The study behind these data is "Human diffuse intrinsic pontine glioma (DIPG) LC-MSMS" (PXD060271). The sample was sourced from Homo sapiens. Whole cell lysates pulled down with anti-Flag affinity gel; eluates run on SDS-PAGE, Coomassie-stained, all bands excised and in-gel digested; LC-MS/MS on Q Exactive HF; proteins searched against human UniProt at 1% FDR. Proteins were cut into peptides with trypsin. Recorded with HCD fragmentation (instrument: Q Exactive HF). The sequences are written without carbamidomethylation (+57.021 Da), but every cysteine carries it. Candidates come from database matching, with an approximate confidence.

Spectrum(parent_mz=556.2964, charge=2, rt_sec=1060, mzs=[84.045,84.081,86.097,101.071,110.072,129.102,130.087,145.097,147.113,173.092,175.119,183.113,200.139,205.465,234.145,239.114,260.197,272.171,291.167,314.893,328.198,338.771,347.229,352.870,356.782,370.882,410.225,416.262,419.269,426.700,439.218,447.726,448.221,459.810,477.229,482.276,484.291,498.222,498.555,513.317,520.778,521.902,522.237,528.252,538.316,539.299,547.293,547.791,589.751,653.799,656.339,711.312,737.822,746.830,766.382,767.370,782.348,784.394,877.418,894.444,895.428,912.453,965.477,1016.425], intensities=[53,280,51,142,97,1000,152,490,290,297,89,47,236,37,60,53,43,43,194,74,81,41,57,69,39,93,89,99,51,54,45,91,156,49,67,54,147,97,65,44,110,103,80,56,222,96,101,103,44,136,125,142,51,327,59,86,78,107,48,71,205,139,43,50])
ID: AKQQGDHSLK - 99%
PTMs: none
Theoretical neutral mass: 1110.5782 Da
Matched intensity: 53%
Cleavages seen: 8 of 9
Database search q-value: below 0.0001
Organism: Homo sapiens
Neutral mass: 1110.578 Da
Interpreted peaks: y1-18 = 129.102, y1 = 147.113, immonium K-17 = 84.081, b2 = 200.139, y8-17 = 895.428, y8-17^2+ = 448.221, y1-17 = 130.087, y4 = 484.291, immonium Q = 101.071, y8 = 912.453, y6 = 656.339, y9^2+ = 520.778, y7 = 784.394, p-18^2+ 13C = 547.791, p-18^2+ = 547.293, immonium H = 110.072, y8-18^2+ = 447.726, y7-17 = 767.370, b3 = 328.198, y8-18 = 894.444, y7-18 = 766.382, y3 = 347.229, b8^2+ = 426.700, immonium Q-17 = 84.045, immonium L/I = 86.097, b2-17 = 183.113, b9 = 965.477, y2 = 260.197